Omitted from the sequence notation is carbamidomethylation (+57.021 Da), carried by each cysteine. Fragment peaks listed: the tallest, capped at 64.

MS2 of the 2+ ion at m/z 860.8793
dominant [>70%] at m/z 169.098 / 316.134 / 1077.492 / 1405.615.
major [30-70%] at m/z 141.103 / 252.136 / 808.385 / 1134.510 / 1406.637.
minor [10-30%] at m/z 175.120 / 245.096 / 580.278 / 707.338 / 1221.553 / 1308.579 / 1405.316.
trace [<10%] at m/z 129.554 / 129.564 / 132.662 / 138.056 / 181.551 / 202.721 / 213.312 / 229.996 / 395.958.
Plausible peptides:
1) PAM(+15.99)PSSGPGDTSSSAAER [99%]
Mods: oxidation on M3
Elemental formula: C67H109N21O30S
Theoretical neutral mass: 1719.7370 Da
Precursor mass error: +4.1 ppm
Matched intensity: 83%
Bonds covered: 9 of 17
Taxon: Homo sapiens
Precursor neutral mass: 1719.744 Da
Residues whose order the peaks leave open: P1-A2, P8-D10, S12-E17
Peak identities:
141.103,a2
169.098,b2
175.120,y1
245.096,int M(+15.99)P
252.136,b3-CH4SO
316.134,b3
580.278,b7-CH4SO
707.338,y7
808.385,y8
1077.492,y11
1134.510,y12
1221.553,y13
1308.579,y14
1405.615,y15

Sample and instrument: Organism of origin: Homo sapiens. Proteins were proteolysed with trypsin. The fragments were produced by HCD.